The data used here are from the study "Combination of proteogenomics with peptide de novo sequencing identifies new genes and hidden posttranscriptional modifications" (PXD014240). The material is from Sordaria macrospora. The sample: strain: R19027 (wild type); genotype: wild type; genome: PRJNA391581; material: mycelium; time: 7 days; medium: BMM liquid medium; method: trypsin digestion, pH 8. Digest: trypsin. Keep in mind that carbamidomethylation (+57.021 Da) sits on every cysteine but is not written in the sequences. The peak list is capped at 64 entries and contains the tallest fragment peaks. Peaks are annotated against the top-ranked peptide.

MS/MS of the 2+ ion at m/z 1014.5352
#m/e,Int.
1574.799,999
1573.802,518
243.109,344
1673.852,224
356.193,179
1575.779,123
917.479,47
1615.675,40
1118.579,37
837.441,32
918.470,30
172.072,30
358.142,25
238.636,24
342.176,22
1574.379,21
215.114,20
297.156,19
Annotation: 917.479 y(8), 1573.802 y(14), 172.072 b(2) +NG, 243.109 b(3) +A, 356.193 b(4) +I, 215.114 a(3), 358.142 internal PME
Leading candidate: NGAIVPMEVTVALLENAMR
Certainty: strong, 90%
PTMs: none
Molecular formula: C87H150N24O27S2
Precursor mass error: +0.7 ppm
Share of listed intensity explained: 43%
Source protein: Uridylate kinase (SMACR_00632, A0A8S8ZXP7)
Order not shown by the fragments: N1-G2, P6-V11, A12-R19